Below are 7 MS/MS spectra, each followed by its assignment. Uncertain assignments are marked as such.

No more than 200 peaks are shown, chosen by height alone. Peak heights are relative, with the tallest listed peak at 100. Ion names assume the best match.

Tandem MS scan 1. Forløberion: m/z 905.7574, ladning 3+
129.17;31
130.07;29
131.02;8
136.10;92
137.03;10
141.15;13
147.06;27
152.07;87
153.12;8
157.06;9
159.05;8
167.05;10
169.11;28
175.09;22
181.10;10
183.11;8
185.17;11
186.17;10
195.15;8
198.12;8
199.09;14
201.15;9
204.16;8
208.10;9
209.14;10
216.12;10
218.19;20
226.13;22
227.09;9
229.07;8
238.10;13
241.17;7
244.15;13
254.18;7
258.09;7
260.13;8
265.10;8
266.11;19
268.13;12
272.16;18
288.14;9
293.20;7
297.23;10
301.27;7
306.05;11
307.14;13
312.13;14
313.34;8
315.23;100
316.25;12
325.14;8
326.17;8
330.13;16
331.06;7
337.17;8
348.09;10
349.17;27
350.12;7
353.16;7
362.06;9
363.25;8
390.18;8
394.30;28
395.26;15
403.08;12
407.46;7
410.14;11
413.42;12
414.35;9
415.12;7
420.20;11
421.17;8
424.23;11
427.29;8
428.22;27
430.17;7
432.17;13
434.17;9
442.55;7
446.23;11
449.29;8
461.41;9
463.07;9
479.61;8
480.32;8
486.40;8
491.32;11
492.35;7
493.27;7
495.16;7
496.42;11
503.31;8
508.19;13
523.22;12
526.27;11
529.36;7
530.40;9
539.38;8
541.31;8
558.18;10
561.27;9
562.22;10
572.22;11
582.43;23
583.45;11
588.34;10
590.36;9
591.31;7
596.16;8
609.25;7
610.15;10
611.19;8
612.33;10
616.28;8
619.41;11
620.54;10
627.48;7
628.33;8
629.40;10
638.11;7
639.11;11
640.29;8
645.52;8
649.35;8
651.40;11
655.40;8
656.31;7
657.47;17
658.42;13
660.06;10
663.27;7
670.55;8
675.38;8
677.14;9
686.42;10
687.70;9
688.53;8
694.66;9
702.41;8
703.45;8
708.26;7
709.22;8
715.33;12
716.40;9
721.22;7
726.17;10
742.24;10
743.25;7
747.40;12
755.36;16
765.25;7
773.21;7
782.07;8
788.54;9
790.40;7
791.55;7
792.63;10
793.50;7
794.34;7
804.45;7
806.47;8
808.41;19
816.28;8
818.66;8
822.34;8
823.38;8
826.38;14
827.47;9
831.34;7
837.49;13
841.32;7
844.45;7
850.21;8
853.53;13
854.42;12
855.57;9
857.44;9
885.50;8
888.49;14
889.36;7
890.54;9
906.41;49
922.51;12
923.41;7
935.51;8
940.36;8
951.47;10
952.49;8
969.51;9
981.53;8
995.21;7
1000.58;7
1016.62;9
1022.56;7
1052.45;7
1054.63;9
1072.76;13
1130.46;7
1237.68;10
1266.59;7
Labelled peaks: y1-H2O (129.17) | y1 (147.06) | immonium W (159.05) | y2-NH3 (201.15) | b2-NH3 (209.14) | y2 (218.19) | b2 (226.13) | y3-H2O (297.23) | y3 (315.23) | b4 (394.30) | b5 (491.32) | y6 (582.43) | y6 isotope (583.45) | b6 (588.34) | y7-H2O (651.40) | b7 (755.36) | y8-H2O (837.49) | b9-H3PO4 (853.53) | b9 (951.47) | y9 (969.51)
Rank 1: KPPAPPS[Phospho]PVQSQS[Phospho]PSTNWSPAVPAK
Est. probability: 0.35
Other candidates: KPPAPPS[Phospho]PVQS[Phospho]QSPSTNWSPAVPAK [0.20]; KPPAPPS[Phospho]PVQSQSPS[Phospho]TNWSPAVPAK [0.15]; KPPAPPS[Phospho]PVQSQSPST[Phospho]NWSPAVPAK [0.05]; other [0.25]

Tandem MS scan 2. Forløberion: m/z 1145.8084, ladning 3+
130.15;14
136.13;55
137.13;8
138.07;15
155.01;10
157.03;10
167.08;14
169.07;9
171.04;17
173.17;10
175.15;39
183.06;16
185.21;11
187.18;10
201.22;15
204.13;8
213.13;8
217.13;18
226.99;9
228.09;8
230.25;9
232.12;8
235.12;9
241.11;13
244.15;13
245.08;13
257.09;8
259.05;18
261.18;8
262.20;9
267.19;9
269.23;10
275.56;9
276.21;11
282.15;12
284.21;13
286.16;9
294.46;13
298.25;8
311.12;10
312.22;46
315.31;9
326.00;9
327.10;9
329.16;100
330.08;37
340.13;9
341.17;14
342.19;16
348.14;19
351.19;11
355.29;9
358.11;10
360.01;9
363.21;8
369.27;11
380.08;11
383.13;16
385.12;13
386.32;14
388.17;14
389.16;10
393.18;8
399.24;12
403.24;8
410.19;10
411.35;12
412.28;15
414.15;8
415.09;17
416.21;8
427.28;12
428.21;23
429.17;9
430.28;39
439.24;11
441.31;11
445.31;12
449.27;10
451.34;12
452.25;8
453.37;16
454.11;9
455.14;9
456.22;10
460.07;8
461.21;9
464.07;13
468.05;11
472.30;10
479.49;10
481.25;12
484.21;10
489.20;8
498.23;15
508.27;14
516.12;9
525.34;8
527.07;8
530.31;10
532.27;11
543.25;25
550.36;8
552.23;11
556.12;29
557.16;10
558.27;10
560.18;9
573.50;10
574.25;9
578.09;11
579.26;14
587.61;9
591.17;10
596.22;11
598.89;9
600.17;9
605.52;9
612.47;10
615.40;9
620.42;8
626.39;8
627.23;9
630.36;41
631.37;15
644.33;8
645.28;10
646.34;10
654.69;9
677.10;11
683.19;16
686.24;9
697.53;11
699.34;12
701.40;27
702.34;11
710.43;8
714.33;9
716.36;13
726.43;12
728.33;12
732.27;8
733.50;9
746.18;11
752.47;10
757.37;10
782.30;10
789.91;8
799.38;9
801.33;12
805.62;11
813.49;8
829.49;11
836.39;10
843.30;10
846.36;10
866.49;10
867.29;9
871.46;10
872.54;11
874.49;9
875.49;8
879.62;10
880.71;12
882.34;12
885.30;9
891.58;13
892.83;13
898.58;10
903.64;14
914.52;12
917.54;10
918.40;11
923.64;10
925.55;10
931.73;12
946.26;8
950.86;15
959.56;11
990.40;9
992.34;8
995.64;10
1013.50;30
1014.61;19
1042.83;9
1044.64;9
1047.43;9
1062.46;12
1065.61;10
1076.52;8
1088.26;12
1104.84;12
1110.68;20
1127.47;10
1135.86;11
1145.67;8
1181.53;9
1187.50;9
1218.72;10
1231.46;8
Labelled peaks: no ion series assigned
Rank 1: no reliable match

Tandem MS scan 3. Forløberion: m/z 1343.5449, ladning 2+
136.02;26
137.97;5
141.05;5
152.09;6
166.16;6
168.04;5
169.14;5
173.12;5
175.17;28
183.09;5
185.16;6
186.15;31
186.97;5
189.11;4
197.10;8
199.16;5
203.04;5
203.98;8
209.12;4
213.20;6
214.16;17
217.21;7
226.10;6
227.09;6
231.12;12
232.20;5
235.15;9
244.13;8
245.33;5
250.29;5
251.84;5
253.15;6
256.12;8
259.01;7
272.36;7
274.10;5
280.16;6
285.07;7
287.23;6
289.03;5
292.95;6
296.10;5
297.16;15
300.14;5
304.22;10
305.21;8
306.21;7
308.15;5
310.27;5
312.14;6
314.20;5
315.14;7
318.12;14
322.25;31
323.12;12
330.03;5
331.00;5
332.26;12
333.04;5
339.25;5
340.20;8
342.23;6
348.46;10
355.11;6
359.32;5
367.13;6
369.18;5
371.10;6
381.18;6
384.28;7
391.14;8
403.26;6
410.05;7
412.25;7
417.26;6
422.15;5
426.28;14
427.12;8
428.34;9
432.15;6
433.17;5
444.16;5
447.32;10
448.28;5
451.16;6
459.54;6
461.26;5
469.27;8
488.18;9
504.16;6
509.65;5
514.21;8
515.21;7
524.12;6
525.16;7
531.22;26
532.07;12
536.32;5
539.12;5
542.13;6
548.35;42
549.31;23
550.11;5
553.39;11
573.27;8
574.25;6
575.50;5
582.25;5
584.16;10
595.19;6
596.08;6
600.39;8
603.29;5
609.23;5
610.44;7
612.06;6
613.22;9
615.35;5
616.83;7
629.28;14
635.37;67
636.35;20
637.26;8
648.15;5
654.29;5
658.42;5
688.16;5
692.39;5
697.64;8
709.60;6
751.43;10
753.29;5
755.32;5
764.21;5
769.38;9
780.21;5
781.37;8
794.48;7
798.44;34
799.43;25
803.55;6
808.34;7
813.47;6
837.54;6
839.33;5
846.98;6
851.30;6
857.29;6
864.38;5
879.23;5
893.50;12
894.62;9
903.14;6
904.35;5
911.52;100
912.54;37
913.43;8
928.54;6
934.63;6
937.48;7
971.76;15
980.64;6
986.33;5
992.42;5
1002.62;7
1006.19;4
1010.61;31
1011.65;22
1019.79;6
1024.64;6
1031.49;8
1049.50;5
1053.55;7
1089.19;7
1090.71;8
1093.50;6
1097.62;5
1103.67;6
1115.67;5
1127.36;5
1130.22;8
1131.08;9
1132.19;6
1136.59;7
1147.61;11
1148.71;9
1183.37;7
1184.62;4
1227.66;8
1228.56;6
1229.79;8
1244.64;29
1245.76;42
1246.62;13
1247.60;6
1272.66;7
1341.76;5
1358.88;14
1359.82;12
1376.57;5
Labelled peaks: immonium Y (136.02) | y1 (175.17) | a2 (186.15) | b2-NH3 (197.10) | b2 (214.16) | a3 (287.23) | b3-H2O (297.16) | y2-H2O (304.22) | b3 (315.14) | y2 (322.25) | b4-H2O (426.28) | b4 (444.16) | b5 (531.22) | b5 isotope (532.07) | y4 (548.35) | b6-H3PO4 (600.39) | y5 (635.37) | y5 isotope (636.35) | y6-NH3 (781.37) | y6 (798.44) | y7-H2O (893.50) | y7-H2O isotope (894.62) | y7 (911.52) | y7 isotope (912.54) | y8 (1010.61) | y8 isotope (1011.65) | y9 (1147.61) | y9 isotope (1148.71) | y10-NH3 (1227.66) | y10-NH3 isotope (1228.56) | y10 (1244.64) | y11 (1358.88) | y11 isotope (1359.82)
Rank 1: NVTESS[Phospho]S[Phospho]FSGGDNPHVLYSPEFR
Est. probability: 0.40
Other candidates: NVTESS[Phospho]SFS[Phospho]GGDNPHVLYSPEFR [0.25]; NVTESSS[Phospho]FS[Phospho]GGDNPHVLYSPEFR [0.15]; NVTES[Phospho]SSFS[Phospho]GGDNPHVLYSPEFR [0.05]
Species: Mus musculus

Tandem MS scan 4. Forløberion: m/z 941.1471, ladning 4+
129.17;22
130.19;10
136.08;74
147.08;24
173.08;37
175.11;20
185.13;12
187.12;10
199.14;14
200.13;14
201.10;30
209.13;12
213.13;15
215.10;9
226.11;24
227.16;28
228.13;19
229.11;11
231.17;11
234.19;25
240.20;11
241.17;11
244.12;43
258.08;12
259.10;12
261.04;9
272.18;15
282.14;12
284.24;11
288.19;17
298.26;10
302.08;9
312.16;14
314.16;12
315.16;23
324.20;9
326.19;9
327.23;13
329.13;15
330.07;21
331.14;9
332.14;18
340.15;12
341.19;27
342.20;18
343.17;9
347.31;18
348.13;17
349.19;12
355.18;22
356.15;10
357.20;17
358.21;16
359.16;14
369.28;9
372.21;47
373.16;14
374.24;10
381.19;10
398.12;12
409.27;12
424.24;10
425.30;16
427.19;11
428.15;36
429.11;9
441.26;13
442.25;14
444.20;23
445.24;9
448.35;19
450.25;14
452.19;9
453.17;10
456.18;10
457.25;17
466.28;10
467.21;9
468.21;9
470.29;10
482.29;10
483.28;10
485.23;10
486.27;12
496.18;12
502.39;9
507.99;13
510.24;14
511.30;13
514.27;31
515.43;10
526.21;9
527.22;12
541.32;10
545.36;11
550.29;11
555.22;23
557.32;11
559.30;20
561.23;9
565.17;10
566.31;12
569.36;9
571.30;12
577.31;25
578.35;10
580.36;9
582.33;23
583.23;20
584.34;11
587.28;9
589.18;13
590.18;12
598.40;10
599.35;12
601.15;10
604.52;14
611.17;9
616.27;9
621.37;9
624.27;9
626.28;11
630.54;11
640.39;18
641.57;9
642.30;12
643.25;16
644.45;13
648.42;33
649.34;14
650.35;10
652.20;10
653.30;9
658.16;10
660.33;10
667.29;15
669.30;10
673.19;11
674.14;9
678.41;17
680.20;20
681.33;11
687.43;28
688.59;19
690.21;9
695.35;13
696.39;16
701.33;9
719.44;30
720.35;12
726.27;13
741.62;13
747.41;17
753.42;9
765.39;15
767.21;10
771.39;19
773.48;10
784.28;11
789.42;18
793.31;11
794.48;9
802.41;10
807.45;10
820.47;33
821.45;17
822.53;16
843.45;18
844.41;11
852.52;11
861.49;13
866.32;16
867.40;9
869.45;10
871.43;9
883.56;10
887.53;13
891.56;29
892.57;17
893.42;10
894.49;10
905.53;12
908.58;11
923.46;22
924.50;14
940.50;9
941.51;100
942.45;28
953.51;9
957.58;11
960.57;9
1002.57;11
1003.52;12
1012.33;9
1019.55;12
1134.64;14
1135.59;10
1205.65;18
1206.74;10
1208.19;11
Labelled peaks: y1 (147.08) | a2 (173.08) | b2 (201.10) | y2 (234.19) | b3 (329.13) | y3 (347.31) | b4 (444.20) | b4 isotope (445.24) | y4 (448.35) | b5 (559.30) | y5 (577.31) | y5 isotope (578.35) | b6-H2O (642.30) | y6 (648.42) | y6 isotope (649.34) | b6 (660.33) | y7 (719.44) | y7 isotope (720.35) | b7-H2O (771.39) | b7 (789.42) | y8 (820.47) | y8 isotope (821.45) | y9 (891.56) | y9 isotope (892.57) | y10 (1019.55) | y11 (1134.64) | y11 isotope (1135.59) | y12 (1205.65) | y12 isotope (1206.74)
Rank 1: SLQDDTEPENGS[Phospho]DISSAENEQTEADQATAAETLSK
Est. probability: 0.25
Other candidates: SLQDDTEPENGSDIS[Phospho]SAENEQTEADQATAAETLSK [0.25]; SLQDDTEPENGSDISS[Phospho]AENEQTEADQATAAETLSK [0.25]; SLQDDTEPENGSDISSAENEQT[Phospho]EADQATAAETLSK [0.20]
Species: Mus musculus

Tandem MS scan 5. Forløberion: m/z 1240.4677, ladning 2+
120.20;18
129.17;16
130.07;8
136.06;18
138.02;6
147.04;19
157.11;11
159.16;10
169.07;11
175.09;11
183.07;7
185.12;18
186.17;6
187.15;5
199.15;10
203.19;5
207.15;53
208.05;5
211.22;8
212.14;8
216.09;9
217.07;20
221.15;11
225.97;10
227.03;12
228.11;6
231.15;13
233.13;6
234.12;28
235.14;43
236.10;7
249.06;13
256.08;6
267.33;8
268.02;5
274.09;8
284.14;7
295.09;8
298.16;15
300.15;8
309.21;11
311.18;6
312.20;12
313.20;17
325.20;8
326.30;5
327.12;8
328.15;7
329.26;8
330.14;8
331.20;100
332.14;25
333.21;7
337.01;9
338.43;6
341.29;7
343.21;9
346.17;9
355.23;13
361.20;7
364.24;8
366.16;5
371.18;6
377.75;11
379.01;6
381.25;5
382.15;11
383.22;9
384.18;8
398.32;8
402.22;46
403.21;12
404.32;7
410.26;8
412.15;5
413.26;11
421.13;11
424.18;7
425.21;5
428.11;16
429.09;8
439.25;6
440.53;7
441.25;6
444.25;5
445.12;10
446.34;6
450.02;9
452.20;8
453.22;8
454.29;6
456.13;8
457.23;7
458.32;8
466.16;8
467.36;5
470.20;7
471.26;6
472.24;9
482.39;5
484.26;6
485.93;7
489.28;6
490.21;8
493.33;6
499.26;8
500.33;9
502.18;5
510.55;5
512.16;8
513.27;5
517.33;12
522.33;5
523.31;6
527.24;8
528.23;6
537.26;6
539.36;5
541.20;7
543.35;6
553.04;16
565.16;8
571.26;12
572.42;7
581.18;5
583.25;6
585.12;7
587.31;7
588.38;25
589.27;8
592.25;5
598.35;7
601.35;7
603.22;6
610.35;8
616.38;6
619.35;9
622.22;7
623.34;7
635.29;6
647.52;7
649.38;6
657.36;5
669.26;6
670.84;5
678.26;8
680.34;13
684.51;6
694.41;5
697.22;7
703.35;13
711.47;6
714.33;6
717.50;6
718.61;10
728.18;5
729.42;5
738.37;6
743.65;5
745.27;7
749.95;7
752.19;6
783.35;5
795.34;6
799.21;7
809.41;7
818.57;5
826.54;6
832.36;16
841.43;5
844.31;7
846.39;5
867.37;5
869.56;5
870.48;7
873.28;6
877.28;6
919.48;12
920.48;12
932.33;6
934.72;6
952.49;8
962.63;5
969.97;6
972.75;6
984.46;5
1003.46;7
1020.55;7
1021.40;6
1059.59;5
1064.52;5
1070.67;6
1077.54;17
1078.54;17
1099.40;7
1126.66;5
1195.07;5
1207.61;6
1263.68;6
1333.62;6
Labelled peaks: immonium F (120.20) | y1-H2O (129.17) | y1 (147.04) | immonium W (159.16) | a2 (207.15) | b2-H2O (217.07) | y2 (234.12) | b2 (235.14) | y3-H2O (313.20) | y3 (331.20) | b3-H2O (364.24) | b3 (382.15) | y4 (402.22) | y4 isotope (403.21) | y5-H2O (499.26) | y5 (517.33) | y6-NH3 (571.26) | y6 (588.38) | y6 isotope (589.27) | b5 (598.35) | y7 (703.35) | y8 (832.36) | y9 (919.48) | b9-H3PO4 (952.49) | y10-NH3 (1003.46) | y10 (1020.55) | y11 (1077.54)
Rank 1: SFFTDGS[Phospho]LDS[Phospho]WGTSEDADAPSK
Est. probability: 0.45
Other candidates: SFFT[Phospho]DGSLDS[Phospho]WGTSEDADAPSK [0.35]; other [0.20]
Species: Mus musculus

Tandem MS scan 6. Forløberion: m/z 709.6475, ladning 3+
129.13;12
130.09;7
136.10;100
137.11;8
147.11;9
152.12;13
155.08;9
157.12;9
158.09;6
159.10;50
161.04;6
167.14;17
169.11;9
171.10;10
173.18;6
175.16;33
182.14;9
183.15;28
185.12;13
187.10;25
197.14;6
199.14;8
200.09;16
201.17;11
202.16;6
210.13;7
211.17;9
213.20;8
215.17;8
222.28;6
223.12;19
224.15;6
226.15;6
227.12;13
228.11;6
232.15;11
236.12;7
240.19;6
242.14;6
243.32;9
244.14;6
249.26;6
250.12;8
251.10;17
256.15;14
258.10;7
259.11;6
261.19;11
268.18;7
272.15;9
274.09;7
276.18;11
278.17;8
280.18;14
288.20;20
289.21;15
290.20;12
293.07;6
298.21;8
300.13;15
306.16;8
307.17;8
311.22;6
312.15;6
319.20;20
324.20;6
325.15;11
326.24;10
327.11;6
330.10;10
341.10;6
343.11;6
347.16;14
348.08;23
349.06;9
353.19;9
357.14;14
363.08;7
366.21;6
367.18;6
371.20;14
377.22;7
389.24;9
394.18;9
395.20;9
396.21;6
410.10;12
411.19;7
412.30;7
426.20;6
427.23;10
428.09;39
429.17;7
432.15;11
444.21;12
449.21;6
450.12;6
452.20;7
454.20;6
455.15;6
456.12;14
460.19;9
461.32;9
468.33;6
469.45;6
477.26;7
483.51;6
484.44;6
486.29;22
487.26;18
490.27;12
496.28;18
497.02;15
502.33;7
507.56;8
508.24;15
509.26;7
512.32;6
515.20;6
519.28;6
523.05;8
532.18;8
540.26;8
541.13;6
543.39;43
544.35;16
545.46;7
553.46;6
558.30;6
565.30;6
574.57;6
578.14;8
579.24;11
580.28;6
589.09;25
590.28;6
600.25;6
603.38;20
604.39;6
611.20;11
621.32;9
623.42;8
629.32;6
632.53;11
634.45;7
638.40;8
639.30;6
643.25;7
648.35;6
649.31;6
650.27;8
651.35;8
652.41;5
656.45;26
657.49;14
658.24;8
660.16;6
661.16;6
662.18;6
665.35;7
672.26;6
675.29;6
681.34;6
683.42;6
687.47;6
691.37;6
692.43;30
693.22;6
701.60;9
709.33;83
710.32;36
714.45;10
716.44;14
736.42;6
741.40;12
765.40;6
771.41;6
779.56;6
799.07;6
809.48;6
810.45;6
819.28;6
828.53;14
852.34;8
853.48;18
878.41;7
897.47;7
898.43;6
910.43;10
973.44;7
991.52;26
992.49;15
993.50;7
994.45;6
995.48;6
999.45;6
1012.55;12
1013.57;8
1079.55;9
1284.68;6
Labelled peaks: y1-H2O (157.12) | a2 (159.10) | b2-H2O (169.11) | y1 (175.16) | b2 (187.10) | b3-H2O (256.15) | b3 (274.09) | y2 (276.18) | b4-H3PO4 (357.14) | y3 (389.24) | a4 (427.23) | b4 (455.15) | y4-H2O (468.33) | y4 (486.29) | y5 (543.39) | y5 isotope (544.35) | y12++ (623.42) | y6-H2O (638.40) | y6 (656.45) | y6 isotope (657.49) | y7 (771.41) | y8-H2O (810.45) | y8 (828.53) | y9-H2O (897.47) | b11-H3PO4 (999.45)
Rank 1: SVST[Phospho]PSDAGSQDSGDLGPLTR
Est. probability: 0.45
Other candidates: SVS[Phospho]TPSDAGSQDSGDLGPLTR [0.30]; SVSTPSDAGSQDS[Phospho]GDLGPLTR [0.10]; SVSTPS[Phospho]DAGSQDSGDLGPLTR [0.10]
Species: Mus musculus

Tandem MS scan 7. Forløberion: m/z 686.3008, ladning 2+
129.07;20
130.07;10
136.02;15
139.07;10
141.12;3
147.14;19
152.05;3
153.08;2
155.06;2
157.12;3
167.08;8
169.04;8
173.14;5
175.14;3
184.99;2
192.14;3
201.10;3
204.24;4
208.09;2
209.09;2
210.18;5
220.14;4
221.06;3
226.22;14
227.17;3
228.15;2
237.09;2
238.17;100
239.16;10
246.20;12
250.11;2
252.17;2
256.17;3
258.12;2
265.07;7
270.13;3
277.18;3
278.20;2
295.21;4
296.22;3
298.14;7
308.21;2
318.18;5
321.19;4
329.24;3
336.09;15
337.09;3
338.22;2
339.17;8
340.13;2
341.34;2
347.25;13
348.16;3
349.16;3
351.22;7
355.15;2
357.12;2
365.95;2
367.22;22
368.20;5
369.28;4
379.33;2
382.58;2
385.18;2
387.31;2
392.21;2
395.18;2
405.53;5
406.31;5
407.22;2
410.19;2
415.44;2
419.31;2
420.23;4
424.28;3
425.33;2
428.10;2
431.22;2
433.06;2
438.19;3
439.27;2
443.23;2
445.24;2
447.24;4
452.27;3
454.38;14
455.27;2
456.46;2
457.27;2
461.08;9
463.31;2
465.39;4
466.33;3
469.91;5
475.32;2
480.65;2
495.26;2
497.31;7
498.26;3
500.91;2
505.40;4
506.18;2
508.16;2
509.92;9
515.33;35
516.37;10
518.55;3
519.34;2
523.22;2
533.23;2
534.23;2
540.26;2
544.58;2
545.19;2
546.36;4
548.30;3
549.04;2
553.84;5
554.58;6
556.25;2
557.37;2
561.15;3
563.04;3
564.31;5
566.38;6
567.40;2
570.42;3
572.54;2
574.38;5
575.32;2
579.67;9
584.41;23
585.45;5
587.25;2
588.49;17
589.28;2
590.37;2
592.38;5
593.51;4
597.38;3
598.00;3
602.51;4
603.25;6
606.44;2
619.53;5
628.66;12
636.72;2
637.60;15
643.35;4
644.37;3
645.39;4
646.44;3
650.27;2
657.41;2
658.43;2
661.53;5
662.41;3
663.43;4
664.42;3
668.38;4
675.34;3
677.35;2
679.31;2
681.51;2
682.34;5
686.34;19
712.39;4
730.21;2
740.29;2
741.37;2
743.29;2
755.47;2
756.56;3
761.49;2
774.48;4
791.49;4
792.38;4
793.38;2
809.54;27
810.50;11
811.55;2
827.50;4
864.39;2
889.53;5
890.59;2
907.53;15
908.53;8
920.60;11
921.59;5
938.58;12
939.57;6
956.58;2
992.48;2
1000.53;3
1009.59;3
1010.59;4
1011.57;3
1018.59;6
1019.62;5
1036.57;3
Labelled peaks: y1-H2O (129.07) | y1 (147.14) | b2-H3PO4 (167.08) | b3-H3PO4 (238.17) | y2 (246.20) | b2 (265.07) | b3-H2O (318.18) | y3-H2O (329.24) | b3 (336.09) | y3 (347.25) | b4-H3PO4 (367.22) | b4-H3PO4 isotope (368.20) | b4-H2O (447.24) | y8++ (454.38) | y5-H2O (497.31) | y9-H2O++ (509.92) | y5 (515.33) | y5 isotope (516.37) | y6-H3PO4 (584.41) | y6-H3PO4 isotope (585.45) | b6-H3PO4 (592.38) | p-H3PO4++ (637.60) | y6 (682.34) | y7-H3PO4 (712.39) | y8-H3PO4 (809.54) | y8 (907.53) | y8 isotope (908.53) | y9-H3PO4 (938.58) | y9-H3PO4 isotope (939.57) | y10-H3PO4 (1009.59) | y9 (1036.57)
Rank 1: S[Phospho]PAEPKS[Phospho]PATVK
Est. probability: 0.98
Modified residues: phosphorylation on S1 and phosphorylation on S7; Species: Mus musculus

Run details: In terms of species, the sample is from Mus musculus. Instrument used: Orbitrap Fusion Lumos. Fragment masses are of low resolution, good to about 0.5 m/z.